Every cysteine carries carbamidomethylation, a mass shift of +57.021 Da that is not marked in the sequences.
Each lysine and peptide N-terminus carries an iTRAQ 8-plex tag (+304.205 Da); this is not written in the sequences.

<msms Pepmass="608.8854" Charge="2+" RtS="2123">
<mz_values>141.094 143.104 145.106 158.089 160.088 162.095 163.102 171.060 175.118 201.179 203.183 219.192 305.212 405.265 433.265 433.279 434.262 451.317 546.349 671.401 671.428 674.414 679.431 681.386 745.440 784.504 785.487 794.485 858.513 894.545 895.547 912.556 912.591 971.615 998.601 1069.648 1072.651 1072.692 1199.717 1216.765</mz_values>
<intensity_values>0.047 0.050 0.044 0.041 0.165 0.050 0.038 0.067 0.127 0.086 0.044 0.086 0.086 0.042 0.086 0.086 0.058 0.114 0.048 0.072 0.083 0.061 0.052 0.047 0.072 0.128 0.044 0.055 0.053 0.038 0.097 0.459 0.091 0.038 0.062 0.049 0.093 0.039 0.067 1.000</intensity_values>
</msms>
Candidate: QLQALLAR
Match probability: 0.85
Lower-ranked matches: QLLQAALR [0.15]
Different peptides fit this precursor.
Modifications: only the fixed ones | Chemical formula: C47[13C]7H97N16[15N]O14 | Precursor mass error: -3.6 ppm | Explained intensity: 44% | Cleavages seen: 6 of 7 | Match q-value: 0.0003 | Precursor neutral mass: 1215.756 Da | Residues the ladder does not order: none
Interpreted peaks under the best match: y(1)-17 (158.09), y(1) (175.12), cleaved tag (305.21), b(1) (433.27), b(2) (546.35), y(6) (671.43), b(3) (674.41), b(4) (745.44), y(7) (784.50), b(6) (971.62), precursor (1216.77)

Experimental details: Source species: Mus musculus. Sample conditions: material: cultured fibroblast cells; time: 24 h treatment; medium: DMEM with 10% fetal bovine serum; mixed in run: normal NIH-3T3 and Ras-transformed NIH-3T3 cells treated with vehicle (DMSO), geldanamycin, PU-H71 or pochoxime A. The protease used was trypsin. Mass spectrometer used: TripleTOF 5600.